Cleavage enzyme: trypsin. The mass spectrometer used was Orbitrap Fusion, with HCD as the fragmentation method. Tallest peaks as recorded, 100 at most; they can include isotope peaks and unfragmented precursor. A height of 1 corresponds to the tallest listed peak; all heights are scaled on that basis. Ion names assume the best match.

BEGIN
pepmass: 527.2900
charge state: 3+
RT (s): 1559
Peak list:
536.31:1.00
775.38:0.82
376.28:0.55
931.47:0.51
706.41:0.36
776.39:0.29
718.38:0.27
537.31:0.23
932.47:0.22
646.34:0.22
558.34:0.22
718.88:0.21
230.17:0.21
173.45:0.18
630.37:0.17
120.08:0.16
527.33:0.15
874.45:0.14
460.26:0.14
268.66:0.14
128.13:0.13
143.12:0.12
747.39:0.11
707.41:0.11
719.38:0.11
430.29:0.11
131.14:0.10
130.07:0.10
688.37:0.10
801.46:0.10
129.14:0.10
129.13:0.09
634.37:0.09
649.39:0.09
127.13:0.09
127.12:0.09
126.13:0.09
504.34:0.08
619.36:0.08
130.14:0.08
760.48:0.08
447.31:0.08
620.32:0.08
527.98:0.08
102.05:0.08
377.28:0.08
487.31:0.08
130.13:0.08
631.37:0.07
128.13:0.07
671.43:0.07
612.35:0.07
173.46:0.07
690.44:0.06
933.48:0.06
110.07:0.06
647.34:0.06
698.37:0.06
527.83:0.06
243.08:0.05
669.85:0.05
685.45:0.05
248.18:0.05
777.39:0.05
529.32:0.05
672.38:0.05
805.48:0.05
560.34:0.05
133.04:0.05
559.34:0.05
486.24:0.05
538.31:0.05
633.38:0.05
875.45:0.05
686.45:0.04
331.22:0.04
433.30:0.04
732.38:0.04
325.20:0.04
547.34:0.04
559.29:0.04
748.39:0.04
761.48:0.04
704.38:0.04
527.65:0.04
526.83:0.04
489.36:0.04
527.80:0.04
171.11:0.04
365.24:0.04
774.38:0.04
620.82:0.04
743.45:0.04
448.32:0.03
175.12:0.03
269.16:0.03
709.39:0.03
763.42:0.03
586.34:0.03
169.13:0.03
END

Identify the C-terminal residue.
It is lysine (K).

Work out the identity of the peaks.
m/z 376.28: y(1) +K[TMT6plex]
m/z 536.31: y(2) +C[Carbamidomethyl]
m/z 268.66: y(2)^2
m/z 649.39: y(3) +I
m/z 325.20: y(3)^2
m/z 706.41: y(4) +G
m/z 805.48: y(5) +V
m/z 331.22: b(1) +[TMT6plex]-T
m/z 460.26: b(2) +E
m/z 646.34: b(3) +W
m/z 775.38: b(4) +E
m/z 874.45: b(5) +V
m/z 931.47: b(6) +G
m/z 747.39: a(4)
m/z 143.12: GI-CO internal
m/z 171.11: GI internal
m/z 102.05: immonium E
m/z 133.04: immonium C(cam)
m/z 230.17: cleaved tag
m/z 126.13: tag reporter
m/z 127.12: tag reporter
m/z 127.13: tag reporter
m/z 128.13: tag reporter
m/z 128.13: tag reporter
m/z 129.13: tag reporter
m/z 129.14: tag reporter
m/z 130.13: tag reporter
m/z 130.14: tag reporter
m/z 131.14: tag reporter
m/z 269.16: y(2)^2 isotope
m/z 377.28: y(1) isotope
m/z 537.31: y(2) isotope
m/z 538.31: y(2) 2nd isotope
m/z 647.34: b(3) isotope
m/z 707.41: y(4) isotope
m/z 748.39: a(4) isotope
m/z 776.39: b(4) isotope
m/z 777.39: b(4) 2nd isotope
m/z 875.45: b(5) isotope
m/z 932.47: b(6) isotope
m/z 933.48: b(6) 2nd isotope

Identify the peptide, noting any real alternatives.
[TMT6plex]-TEWEVGIC[Carbamidomethyl]K[TMT6plex] (confidence 99%)

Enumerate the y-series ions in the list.
y1, y2, y3, y4 and y5.

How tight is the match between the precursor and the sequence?
Theory gives m/z 527.2900; the error is then 0.0 ppm.

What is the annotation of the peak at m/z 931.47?
m/z 931.47 corresponds to b(6), i.e. the first 6 residues (TEWEVG), charge 1+.

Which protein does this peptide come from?
Probable E3 ubiquitin-protein ligase TRIML1 (TRIML1, Q8N9V2), residues 351 to 359.